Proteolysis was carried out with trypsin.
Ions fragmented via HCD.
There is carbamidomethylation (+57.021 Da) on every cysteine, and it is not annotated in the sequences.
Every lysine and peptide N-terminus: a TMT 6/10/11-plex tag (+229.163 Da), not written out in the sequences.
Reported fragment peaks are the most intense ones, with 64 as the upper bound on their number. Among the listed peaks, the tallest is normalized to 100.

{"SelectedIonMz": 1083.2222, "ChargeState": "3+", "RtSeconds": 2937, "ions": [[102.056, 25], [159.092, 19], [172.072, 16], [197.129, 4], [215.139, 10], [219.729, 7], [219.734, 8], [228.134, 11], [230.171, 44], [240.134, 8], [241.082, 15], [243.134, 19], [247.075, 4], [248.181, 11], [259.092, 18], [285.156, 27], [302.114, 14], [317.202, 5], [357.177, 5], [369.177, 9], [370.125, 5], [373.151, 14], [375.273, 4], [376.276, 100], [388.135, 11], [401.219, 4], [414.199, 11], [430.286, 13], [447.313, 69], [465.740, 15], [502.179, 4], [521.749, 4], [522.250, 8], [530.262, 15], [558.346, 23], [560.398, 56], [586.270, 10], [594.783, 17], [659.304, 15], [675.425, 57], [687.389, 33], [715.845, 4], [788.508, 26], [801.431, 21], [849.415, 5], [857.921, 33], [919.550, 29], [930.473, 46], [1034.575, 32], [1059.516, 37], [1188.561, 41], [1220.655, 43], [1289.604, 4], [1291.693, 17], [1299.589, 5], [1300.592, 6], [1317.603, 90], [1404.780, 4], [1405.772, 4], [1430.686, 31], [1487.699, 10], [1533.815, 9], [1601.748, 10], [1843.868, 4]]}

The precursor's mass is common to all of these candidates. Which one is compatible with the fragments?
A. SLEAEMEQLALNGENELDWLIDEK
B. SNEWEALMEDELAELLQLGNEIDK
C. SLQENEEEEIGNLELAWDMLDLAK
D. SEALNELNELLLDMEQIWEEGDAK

C
Matched b and y ions: 3 for A, 3 for B, 24 for C and 3 for D.

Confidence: confident
Annotated peaks: y1 376.276 | b9 1317.603 | y2 447.313 | y4 675.425 | y3 560.398 | b6 930.473 | intact tag 230.171 | y8 1220.655 | b8 1188.561 | b7 1059.516 | b4 687.389 | y7 1034.575 | b10 1430.686 | y6 919.550 | int IGN 285.156 | y5 788.508 | E immonium 102.056 | b3 558.346 | b5 801.431 | int EI 243.134 | W immonium 159.092 | int EE 259.092 | y9 1291.693 | int GN 172.072 | int EE-H2O 241.082 | int AWD 373.151 | int WD 302.114 | b2 430.286 | int EEE 388.135 | int NL 228.134 | int EIGN 414.199 | b11 1487.699 | b12 1601.748 | int EI-CO 215.139 | y11 1533.815 | b9-H2O 13C 1300.592 | int EEE-H2O 370.125 | b1 317.202 | int NLE 357.177 | b9-H2O 1299.589 | b14 1843.868 | a9 1289.604 | y10 1404.780 | y10 13C 1405.772 | int DM 247.075 | int ENEE 502.179